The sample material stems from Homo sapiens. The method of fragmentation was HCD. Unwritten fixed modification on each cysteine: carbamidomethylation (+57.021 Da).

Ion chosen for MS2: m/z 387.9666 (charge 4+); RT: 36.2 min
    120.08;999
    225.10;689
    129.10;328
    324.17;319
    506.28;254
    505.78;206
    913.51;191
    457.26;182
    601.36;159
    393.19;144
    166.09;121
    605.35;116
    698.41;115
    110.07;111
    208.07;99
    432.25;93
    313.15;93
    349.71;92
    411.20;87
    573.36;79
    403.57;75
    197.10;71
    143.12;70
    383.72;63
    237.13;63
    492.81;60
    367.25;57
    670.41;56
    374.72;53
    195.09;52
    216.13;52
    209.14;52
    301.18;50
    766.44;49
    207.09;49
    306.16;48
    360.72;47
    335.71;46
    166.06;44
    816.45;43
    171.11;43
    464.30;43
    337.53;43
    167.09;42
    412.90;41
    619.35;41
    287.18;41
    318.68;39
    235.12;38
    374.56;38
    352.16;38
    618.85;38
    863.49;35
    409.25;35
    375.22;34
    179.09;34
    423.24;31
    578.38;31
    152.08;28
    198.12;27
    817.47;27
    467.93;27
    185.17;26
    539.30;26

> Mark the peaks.
110.07 imm H, 120.08 imm F, 166.09 y1+, 197.10 a2+, 198.12 internal SK-H2O, 207.09 b2-H2O+, 209.14 internal HV-CO, 216.13 internal SK, 225.10 b2+, 235.12 internal PH, 237.13 internal HV, 306.16 b3-H2O+, 313.15 y2+, 318.68 b6++, 324.17 b3+, 337.53 y8+++, 367.25 internal PLR, 393.19 b4-H2O+, 411.20 b4+, 412.90 b11+++, 457.26 y7++, 464.30 internal PPLR, 505.78 y8++, 506.28 y8++ isotope, 539.30 b5+, 601.36 internal PLRPH, 618.85 b11++, 619.35 b11++ isotope, 698.41 internal PPLRPH, 816.45 y6+, 913.51 y7+

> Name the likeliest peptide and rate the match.
SHVSKPPLRPHFF, probability 99%

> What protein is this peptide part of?
Uronyl 2-sulfotransferase (UST, Q9Y2C2), residues 366 to 378.

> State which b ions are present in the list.
b2, b3, b4, b5, b6 and b11.

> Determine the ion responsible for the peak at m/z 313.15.
Ion y2+ is the peak at m/z 313.15: the last 2 residues (FF), charge 1+.